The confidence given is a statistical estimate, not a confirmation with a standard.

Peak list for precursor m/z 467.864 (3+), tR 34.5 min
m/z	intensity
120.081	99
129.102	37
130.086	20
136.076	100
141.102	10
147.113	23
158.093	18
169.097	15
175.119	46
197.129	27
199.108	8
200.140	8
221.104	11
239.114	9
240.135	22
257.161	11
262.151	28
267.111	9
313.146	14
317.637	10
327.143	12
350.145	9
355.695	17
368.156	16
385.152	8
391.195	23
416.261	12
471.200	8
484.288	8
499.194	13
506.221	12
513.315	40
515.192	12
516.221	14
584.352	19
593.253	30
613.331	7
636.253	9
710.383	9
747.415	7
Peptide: TEHM[Oxidation]FFSDESR
Estimated probability: 98%
Monoisotopic mass: 1400.5667 Da | Bonds covered: 7 of 10 | From protein: Pyruvate, phosphate dikinase (ppdK, Q73MK7) | Location: 579-589 | Organism: Treponema denticola | Measured neutral mass: 1400.570 Da | Stretches of unproven order: T1-H3
Annotated peaks: 120.08 [immonium F] | 158.09 [y1-17] | 175.12 [y1] | 262.15 [y2] | 350.15 [b3-18] | 368.16 [b3] | 391.20 [y3] | 506.22 [y4] | 515.19 [b4] | 593.25 [y5]

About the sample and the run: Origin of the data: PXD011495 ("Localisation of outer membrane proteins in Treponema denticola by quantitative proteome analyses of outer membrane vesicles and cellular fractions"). Taxonomy: Treponema denticola ATCC 35405. Proteolysis: trypsin. Fragmentation by HCD; spectra measured on Q Exactive.